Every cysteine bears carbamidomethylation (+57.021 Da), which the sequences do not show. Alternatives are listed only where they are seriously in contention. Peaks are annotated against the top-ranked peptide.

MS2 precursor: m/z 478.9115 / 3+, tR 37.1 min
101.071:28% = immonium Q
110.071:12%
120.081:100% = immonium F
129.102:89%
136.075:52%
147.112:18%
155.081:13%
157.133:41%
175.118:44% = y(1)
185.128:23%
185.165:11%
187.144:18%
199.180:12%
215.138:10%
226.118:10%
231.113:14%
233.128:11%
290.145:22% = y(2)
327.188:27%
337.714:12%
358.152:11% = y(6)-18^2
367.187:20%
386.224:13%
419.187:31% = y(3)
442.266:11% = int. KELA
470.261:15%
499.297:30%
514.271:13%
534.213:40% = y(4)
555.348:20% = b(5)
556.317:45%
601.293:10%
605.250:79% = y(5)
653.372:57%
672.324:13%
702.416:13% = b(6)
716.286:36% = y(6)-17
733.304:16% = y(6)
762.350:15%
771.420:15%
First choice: IKELAFQADEDR
Match confidence: 0.98
Formula: C62H99N17O22 | Precursor error: -1.7 ppm | Explained intensity: 42% | Backbone bonds with an ion: 7 of 11 | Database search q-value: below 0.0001 | Order not fixed by the main ion series: I1-A5

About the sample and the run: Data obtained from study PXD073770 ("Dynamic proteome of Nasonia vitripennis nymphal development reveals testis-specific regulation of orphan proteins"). Sample species: Nasonia vitripennis. The peptides result from digestion with trypsin. Measurements were performed with Q Exactive HF as the instrument.